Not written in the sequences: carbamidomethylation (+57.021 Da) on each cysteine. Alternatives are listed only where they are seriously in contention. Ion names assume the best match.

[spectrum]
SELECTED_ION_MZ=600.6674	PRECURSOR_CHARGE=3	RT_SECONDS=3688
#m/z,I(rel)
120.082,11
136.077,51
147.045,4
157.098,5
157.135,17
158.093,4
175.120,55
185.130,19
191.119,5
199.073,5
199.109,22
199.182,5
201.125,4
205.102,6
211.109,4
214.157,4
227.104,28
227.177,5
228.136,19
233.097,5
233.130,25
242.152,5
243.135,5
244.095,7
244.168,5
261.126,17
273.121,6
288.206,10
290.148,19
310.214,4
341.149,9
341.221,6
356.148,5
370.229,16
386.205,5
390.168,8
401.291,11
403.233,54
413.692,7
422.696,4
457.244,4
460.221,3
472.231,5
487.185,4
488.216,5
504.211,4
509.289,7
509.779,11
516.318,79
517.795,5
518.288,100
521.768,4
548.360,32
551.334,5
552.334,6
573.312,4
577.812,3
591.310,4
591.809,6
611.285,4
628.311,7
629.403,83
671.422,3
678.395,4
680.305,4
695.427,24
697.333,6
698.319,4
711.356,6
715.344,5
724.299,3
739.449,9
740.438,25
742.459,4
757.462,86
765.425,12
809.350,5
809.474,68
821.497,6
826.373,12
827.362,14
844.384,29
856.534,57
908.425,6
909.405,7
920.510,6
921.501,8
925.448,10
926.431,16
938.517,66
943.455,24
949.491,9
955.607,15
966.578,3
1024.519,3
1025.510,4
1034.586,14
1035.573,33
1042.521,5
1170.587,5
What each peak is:
y1	175.120
y2	290.148
y3	403.233
y4	516.318
y5	629.403
b2	185.130
b5	457.244
b7	628.311
b8	715.344
b9	844.384
b10	943.455
b11	1042.521
y1-NH3	158.093
y2-NH3	273.121
y3-NH3	386.205
b7-NH3	611.285
b8-H2O	697.333
b8-NH3	698.319
b9-H2O	826.373
b9-NH3	827.362
b10-H2O	925.448
b10-NH3	926.431
b11-H2O	1024.519
a2	157.135
a3	244.168
Proposed sequence: LASANGNSEVVKLLLDR selected as M+1
Confidence in the match: probable
Other contenders: n/a
Modified residues: none; Formula: C77H135N23O26; Calculated monoisotopic mass: 1797.9949 Da; Share of listed intensity explained: 32%

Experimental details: Sample species: Homo sapiens. Spectra were acquired by HCD fragmentation.